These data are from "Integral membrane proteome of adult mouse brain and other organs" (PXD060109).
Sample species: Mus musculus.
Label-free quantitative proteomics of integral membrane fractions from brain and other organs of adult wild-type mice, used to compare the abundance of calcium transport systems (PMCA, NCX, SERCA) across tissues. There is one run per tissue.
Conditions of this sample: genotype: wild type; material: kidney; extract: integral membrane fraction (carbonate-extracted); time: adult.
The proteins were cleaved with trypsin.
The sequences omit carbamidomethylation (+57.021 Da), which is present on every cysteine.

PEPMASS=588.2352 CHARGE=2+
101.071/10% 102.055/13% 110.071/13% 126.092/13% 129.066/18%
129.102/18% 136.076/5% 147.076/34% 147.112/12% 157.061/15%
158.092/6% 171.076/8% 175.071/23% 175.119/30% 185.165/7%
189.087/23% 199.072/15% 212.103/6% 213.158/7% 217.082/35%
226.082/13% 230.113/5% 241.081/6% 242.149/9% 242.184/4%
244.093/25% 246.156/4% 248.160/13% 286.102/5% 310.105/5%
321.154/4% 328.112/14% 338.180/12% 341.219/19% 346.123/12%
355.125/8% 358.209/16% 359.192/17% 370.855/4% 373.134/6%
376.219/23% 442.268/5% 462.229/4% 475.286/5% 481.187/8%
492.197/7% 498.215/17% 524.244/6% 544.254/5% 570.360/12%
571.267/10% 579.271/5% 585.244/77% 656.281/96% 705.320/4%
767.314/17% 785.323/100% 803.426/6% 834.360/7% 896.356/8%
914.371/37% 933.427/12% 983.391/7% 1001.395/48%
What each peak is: 175.119 y1 +R, 338.180 y2 +Y, 498.215 y3 +C, 585.244 y4 +S, 656.281 y5 +A, 785.323 y6 +E, 914.371 y7 +E, 1001.395 y8 +S, 175.071 b2 +SS, 158.092 y1-17, 321.154 y2-17, 481.187 y3-17, 767.314 y6-18, 896.356 y7-18, 983.391 y8-18, 492.197 y8-18^2, 157.061 b2-18, 244.093 b3-18, 373.134 b4-18, 147.076 a2, 189.087 int(SE-28), 199.072 int(SE-18), 217.082 int(SE), 328.112 int(SEE-18), 346.123 int(SEE), 102.055 Imm-E, 136.076 Imm-Y
Sequences that fit:
* SSSEEASCYR, 0.99
Protein match: Small integral membrane protein 1 (Smim1, P0C8K7); Taxon: Mus musculus; Observed mass: 1174.456 Da; Cleavage: one end was not made by the enzyme; Residues the ladder does not order: none